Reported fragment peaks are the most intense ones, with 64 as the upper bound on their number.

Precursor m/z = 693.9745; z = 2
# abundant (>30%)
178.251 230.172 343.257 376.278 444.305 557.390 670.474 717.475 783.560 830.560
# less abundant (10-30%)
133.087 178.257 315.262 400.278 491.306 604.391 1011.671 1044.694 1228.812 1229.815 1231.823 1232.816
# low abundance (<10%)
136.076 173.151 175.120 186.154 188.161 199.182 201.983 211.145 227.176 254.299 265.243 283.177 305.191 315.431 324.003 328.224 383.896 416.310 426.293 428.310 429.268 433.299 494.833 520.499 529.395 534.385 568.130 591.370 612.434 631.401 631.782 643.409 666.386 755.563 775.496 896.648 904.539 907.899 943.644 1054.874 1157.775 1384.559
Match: [TMT6plex]-LTILLLDK[TMT6plex], probability 99%
Theoretical neutral mass: 1385.9263 Da | Precursor mass error: +5.8 ppm | Share of listed intensity explained: 60% | Backbone bonds with an ion: 7 of 7 | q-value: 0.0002 | From protein: Adenylyltransferase (Dhaf_2449, B8FU63) | Residues: 122-129 | Residues the ladder does not order: none
Peak assignments: 199.182 = internal IL-CO | 227.176 = internal IL | 230.172 = tag ion | 315.262 = a1 | 328.224 = internal TIL | 343.257 = b1 | 376.278 = y1 | 416.310 = a2 | 426.293 = b2-H2O | 444.305 = b2 | 491.306 = y2 | 529.395 = a3 | 557.390 = b3 | 604.391 = y3 | 670.474 = b4 | 717.475 = y4 | 755.563 = a5 | 783.560 = b5 | 830.560 = y5 | 896.648 = b6 | 943.644 = y6 | 1011.671 = b7 | 1044.694 = y7

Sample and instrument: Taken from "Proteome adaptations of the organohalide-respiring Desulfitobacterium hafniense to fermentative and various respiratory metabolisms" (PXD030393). The biological material was derived from Desulfitobacterium hafniense DCB-2. Sample conditions: strain: DCB-2; material: cells; extract: OFF-Gel peptide fraction; fraction: 07. The sample was digested using trypsin. The measurements used Orbitrap Fusion Lumos as the mass spectrometer and HCD for fragmentation.